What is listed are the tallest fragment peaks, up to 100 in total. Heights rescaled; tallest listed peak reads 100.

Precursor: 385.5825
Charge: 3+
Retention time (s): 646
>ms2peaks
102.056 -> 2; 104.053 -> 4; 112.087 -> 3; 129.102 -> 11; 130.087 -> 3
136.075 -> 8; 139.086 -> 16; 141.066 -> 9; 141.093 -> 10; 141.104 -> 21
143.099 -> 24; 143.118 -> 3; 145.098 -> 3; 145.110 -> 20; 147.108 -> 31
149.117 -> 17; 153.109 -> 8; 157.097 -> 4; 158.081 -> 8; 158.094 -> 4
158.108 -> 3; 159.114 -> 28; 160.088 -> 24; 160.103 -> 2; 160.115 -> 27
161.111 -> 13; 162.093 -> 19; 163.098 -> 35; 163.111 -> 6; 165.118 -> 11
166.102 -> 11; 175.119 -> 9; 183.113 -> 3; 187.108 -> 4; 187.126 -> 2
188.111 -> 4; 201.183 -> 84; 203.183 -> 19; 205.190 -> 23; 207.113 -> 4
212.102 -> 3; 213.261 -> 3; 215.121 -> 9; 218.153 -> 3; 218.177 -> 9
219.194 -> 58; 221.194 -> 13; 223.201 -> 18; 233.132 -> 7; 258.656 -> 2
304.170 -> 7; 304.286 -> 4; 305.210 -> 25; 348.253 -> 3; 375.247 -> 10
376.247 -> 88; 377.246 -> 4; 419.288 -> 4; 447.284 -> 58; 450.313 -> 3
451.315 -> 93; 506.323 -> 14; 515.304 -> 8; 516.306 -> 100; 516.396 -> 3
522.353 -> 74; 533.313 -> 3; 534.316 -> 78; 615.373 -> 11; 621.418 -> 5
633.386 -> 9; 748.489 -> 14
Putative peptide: [iTRAQ8plex]-ALQIHLR (fair, 65%); alternatively another sequence or form (speculative, 35%)
Precursor neutral mass: 1153.726 Da
Marked peaks:
* 376.247 = b(1)
* 305.210 = whole tag
* 175.119 = y(1)
* 158.094 = y(1)-NH3
* 348.253 = a(1)
* 112.087 = imm(R-NH3)

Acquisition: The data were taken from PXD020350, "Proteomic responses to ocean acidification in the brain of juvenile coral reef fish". organism=Acanthochromis polyacanthus. Sample conditions: material: whole brain; time: juvenile, 5 weeks old; extract: protein, tryptic peptides, SCX fractionated; mixed channels: control and elevated CO2 (short-term, long-term, inter-generational) for sensitive and tolerant parental phenotypes. Digested with trypsin. These spectra were measured on Q Exactive HF.